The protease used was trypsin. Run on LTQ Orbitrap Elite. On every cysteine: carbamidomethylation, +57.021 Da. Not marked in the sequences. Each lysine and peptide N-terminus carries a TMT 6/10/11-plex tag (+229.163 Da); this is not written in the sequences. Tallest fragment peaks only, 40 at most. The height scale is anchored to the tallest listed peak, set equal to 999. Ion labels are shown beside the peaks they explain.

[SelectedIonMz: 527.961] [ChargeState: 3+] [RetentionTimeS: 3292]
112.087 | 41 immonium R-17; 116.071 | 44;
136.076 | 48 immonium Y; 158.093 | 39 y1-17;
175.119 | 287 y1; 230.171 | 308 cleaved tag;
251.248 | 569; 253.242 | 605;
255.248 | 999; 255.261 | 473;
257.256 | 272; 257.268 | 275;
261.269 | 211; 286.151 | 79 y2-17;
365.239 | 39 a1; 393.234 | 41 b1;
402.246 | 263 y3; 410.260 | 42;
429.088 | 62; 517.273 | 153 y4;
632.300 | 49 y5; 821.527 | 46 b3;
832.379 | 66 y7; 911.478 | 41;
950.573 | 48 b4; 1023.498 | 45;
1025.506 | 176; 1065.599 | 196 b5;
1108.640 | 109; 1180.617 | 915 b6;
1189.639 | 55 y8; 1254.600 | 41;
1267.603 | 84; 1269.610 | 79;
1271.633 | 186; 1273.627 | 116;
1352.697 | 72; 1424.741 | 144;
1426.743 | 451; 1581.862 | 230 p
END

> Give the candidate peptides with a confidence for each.
YKAEDDVQR
Confidence in the match: 0.99

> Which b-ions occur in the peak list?
b1, b3, b4, b5 and b6.

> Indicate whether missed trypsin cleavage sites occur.
Missed cleavages: 1; C-terminal to K2.